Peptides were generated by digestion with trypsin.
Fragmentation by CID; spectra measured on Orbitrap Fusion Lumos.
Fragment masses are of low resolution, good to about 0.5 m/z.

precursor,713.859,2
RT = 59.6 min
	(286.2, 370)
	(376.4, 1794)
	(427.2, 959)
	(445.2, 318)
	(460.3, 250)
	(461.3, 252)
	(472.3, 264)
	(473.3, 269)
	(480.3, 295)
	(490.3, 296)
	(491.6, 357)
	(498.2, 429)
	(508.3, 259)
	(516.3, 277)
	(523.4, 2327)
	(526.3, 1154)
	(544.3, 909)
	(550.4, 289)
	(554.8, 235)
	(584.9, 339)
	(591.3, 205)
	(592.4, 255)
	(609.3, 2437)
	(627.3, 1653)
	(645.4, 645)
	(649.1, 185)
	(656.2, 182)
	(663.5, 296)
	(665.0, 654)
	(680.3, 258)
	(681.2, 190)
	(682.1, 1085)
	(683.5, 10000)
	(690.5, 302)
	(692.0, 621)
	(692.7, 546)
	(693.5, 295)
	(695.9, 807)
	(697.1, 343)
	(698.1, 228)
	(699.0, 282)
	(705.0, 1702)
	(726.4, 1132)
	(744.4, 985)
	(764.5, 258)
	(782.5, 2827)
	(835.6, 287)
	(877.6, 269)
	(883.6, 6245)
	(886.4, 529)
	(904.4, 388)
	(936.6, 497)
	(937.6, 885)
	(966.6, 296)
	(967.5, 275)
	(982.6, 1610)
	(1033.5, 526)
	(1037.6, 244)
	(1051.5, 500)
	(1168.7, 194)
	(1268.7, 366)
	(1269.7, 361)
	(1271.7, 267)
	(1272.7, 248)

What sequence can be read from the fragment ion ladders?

The precursor ion (m/z 713.859, charge 2+) has a neutral mass of 1425.703 Da.

y-ion series, C-terminus onward, starting at 19.018 (water plus a proton):
y1 376.4: +357.4 = K(+229.16)
y2 523.4: +147.0 = F
y3 683.5: +160.1 = C(+57.02)
y4 782.5: +99.0 = V
y5 883.6: +101.1 = T
y6 982.6: +99.0 = V
y? 1168.7: +186.1 = possibly W, or A + D, or E + G, or S + V
Interval from the last y ion to the full peptide (MH+): 258.0 = a gap consistent with E + E

The b series goes from the N-terminus, and its starting value is a proton (1.007):
b? 445.2: +444.2 = possibly K(+229.16) + S
b? 544.3: +99.1 = V
b? 645.4: +101.1 = T
b? 744.4: +99.0 = V
b? 904.4: +160.0 = C(+57.02)
b? 1051.5: +147.1 = F
Step from the final b ion to the whole peptide (MH+ - H2O): 357.2 = K(+229.16)

These singly charged ions give only part of the sequence: [258.0][186.1]VTVC(+57.02)FK(+229.16).

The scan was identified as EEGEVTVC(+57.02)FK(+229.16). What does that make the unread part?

The gap of 258.0 is EE, calculated 258.085.
The gap of 186.1 is GE, calculated 186.064.
Total: 1425.701 Da calculated, 1425.703 Da from the precursor.

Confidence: 99%
Assigned peaks:
mz,ion
376.4,y1+
523.4,y2+
683.5,y3+
782.5,y4+
883.6,y5+
982.6,y6+
1168.7,y8+
584.9,y8++
445.2,b4+
544.3,b5+
645.4,b6+
744.4,b7+
904.4,b8+
1051.5,b9+
764.5,y4-H2O+
427.2,b4-H2O+
526.3,b5-H2O+
627.3,b6-H2O+
726.4,b7-H2O+
886.4,b8-H2O+
1033.5,b9-H2O+
516.3,a5+
705.0,p-H2O++